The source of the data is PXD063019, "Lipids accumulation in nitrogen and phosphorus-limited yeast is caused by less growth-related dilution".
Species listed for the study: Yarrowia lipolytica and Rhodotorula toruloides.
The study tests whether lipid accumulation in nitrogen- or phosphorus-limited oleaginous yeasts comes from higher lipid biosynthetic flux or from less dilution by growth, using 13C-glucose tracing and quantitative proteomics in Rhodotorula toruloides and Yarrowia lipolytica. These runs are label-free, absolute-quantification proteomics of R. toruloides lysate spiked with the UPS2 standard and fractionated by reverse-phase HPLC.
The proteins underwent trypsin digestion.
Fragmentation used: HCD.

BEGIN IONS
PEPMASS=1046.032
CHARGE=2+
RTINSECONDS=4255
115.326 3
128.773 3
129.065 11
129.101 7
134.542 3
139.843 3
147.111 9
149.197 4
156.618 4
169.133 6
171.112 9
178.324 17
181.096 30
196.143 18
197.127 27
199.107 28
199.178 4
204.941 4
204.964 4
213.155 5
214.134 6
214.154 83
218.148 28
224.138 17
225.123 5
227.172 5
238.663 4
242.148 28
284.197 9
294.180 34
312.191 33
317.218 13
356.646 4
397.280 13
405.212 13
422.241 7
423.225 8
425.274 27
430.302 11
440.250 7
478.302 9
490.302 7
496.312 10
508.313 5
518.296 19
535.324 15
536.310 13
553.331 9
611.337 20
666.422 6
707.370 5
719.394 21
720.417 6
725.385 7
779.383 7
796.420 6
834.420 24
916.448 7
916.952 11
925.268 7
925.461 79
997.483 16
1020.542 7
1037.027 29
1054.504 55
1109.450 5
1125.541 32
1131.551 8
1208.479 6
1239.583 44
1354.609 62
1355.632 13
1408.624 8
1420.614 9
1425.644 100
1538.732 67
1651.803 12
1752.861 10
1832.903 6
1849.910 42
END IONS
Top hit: QIPTILADNAGYDSSDLVAK (99%)
Formula: C91H147N23O33; Bonds covered: 16 of 19; Measured neutral mass: 2090.049 Da
Fragment annotation: 129.065 is internal AG, 129.101 is y1-H2O, 147.111 is y1, 171.112 is internal VA, 181.096 is internal PT-H2O, 199.107 is internal PT, 214.154 is a2, 218.148 is y2, 224.138 is b2-H2O, 225.123 is b2-NH3, 242.148 is b2, 284.197 is internal LVA, 294.180 is internal IPT-H2O, 312.191 is internal IPT, 317.218 is y3, 422.241 is b4-H2O, 423.225 is b4-NH3, 425.274 is internal IPTI, 430.302 is y4, 440.250 is b4, 496.312 is internal PTILA, 535.324 is b5-H2O, 536.310 is b5-NH3, 553.331 is b5, 611.337 is internal PTILAD, 666.422 is b6, 719.394 is y7, 834.420 is y8, 916.448 is y18-H2O++, 916.952 is y18-NH3++, 925.461 is y18++, 997.483 is y9, 1020.542 is b10-NH3, 1037.027 is precursor-H2O++, 1054.504 is y10, 1125.541 is y11, 1239.583 is y12, 1354.609 is y13, 1408.624 is y14-NH3, 1425.644 is y14, 1538.732 is y15, 1651.803 is y16, 1752.861 is y17, 1832.903 is y18-NH3, 1849.910 is y18